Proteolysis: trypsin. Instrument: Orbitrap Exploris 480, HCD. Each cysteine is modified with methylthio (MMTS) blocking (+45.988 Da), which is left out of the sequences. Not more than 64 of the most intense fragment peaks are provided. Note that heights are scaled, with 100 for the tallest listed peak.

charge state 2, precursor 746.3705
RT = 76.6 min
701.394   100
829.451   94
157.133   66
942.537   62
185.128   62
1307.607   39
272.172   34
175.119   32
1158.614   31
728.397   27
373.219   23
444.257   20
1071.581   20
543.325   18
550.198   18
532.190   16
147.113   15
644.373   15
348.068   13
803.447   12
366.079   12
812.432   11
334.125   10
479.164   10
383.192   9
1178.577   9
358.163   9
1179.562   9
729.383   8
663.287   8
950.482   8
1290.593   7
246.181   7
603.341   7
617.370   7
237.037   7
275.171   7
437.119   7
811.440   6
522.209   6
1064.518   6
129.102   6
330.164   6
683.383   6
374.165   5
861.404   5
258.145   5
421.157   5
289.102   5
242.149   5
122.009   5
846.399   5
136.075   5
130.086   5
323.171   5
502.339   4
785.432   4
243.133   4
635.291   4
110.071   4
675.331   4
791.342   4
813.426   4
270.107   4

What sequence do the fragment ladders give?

Precursor (2+) at m/z 746.3705: neutral mass 1490.726 Da.

y ladder as read from the C-terminus, with water plus a proton (19.018) as the base:
y1 175.119: +156.101 = R
y2 272.172: +97.053 = P
y3 373.219: +101.047 = T
y4 444.257: +71.038 = A
y5 543.325: +99.068 = V
y6 644.373: +101.048 = T
y7 701.394: +57.021 = G
y8 829.451: +128.057 = Q
y9 942.537: +113.086 = L/I
y10 1071.581: +129.044 = E
y11 1158.614: +87.033 = S
y12 1307.607: +148.993 = C(+45.99)
MH+ minus the last y ion: 184.13 = maybe A + L/I; order not shown

b ladder, read from the N-terminal end, beginning with a proton (1.007):
b2 185.128: +184.121 = maybe A + L/I; order not shown
b3 334.125: +148.997 = C(+45.99)
b4 421.157: +87.032 = S
b5 550.198: +129.041 = E
b6 663.287: +113.089 = L/I
b7 791.342: +128.055 = Q

Sequence with mass gaps: (184.121 Da)CSELQGTVATPR. L stands for leucine or isoleucine, which have the same mass.

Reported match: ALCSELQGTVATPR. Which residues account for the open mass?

184.121 Da is AL, whose residues add up to 184.121.
The peptide's calculated mass is 1490.722 Da.

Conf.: 99%
Interpreted peaks: [(175.119, "y1"), (272.172, "y2"), (373.219, "y3"), (444.257, "y4"), (543.325, "y5"), (644.373, "y6"), (701.394, "y7"), (829.451, "y8"), (942.537, "y9"), (1071.581, "y10"), (1158.614, "y11"), (1307.607, "y12"), (185.128, "b2"), (334.125, "b3"), (421.157, "b4"), (550.198, "b5"), (663.287, "b6"), (791.342, "b7"), (683.383, "y7-H2O"), (811.440, "y8-H2O"), (812.432, "y8-NH3"), (532.190, "b5-H2O"), (157.133, "a2"), (522.209, "a5"), (635.291, "a6"), (237.037, "int CS"), (242.149, "int LQ"), (243.133, "int EL"), (258.145, "int GTV"), (330.164, "int SEL"), (348.068, "int CSE-H2O"), (366.079, "int CSE"), (479.164, "int LCSE")]